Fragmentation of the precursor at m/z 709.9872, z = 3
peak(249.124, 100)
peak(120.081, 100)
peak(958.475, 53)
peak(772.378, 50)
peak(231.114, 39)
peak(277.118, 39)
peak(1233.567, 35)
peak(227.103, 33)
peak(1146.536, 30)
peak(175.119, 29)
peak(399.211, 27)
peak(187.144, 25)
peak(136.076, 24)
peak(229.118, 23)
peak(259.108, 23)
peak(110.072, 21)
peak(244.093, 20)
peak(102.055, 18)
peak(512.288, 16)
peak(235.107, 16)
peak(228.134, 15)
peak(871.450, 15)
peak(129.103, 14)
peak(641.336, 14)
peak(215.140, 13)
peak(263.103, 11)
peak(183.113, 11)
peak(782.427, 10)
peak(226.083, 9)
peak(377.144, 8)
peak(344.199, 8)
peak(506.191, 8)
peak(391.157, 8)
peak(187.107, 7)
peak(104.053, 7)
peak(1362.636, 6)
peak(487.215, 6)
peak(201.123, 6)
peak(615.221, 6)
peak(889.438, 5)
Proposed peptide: EFIDFNESGMSVMELSHR (0.99)
PTMs: none
Elemental formula: C91H138N24O31S2
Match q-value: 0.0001
Measured neutral mass: 2126.940 Da
Order taken from the database: E1-F2, I3-E7, G9-M10, S16-H17
Peak assignments: [(102.06, "a1"), (104.05, "immonium M"), (110.07, "immonium H"), (120.08, "immonium F"), (175.12, "y1"), (183.11, "LS-H2O internal"), (187.11, "SV internal"), (201.12, "LS internal"), (226.08, "NE-H2O internal"), (229.12, "ID internal"), (231.11, "VM internal"), (235.11, "DF-CO internal"), (244.09, "NE internal"), (249.12, "a2"), (259.11, "b2-H2O"), (263.10, "DF internal"), (277.12, "b2"), (377.14, "DFN internal"), (399.21, "y3"), (487.22, "b4-H2O"), (506.19, "DFNE internal"), (512.29, "y4"), (641.34, "y5"), (772.38, "y6"), (871.45, "y7"), (958.48, "y8"), (1146.54, "y10"), (1233.57, "y11")]

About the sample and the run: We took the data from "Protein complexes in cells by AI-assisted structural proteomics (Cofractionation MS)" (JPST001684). Taxon: Bacillus subtilis subsp. subtilis str. 168. Experimental condition: strain: 168. The protease here was trypsin. Acquisition was done on Q Exactive.